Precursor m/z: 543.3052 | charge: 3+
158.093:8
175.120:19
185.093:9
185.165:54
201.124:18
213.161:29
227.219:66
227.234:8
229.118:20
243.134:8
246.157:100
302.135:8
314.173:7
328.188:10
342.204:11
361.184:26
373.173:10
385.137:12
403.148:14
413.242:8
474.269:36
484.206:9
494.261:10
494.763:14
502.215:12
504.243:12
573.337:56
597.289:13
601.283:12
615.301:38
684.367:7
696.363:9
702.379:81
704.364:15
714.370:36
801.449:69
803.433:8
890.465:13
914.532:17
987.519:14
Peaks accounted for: 175.120 = y1; 246.157 = y2; 361.184 = y3; 474.269 = y4; 573.337 = y5; 702.379 = y6; 801.449 = y7; 914.532 = y8; 213.161 = b2; 342.204 = b3; 413.242 = b4; 615.301 = b6; 714.370 = b7; 158.093 = y1-NH3; 684.367 = y6-H2O; 597.289 = b6-H2O; 696.363 = b7-H2O; 185.165 = a2; 201.124 = internal VE-CO; 229.118 = internal VE; 243.134 = internal IE; 302.135 = internal SDV; 314.173 = internal IEA; 328.188 = internal DVI; 373.173 = internal ASDV; 403.148 = internal EASD
Match: VIEASDVIVEVLDAR [firm, 99%]
Modified residues: none
Formula: C71H122N18O25
Backbone bonds with an ion: 12 of 14
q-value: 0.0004
Species: Danio rerio
Residues the ladder does not order: V1-I2, S5-D6

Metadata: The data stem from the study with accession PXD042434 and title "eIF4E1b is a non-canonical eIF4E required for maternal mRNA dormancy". Origin (species): Danio rerio. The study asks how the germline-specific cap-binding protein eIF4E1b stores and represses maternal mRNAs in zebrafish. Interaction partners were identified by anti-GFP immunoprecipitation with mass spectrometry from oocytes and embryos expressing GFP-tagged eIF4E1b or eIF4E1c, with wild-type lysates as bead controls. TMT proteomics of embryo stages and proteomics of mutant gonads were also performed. Protease for the digest: trypsin. The fragmentation method was HCD.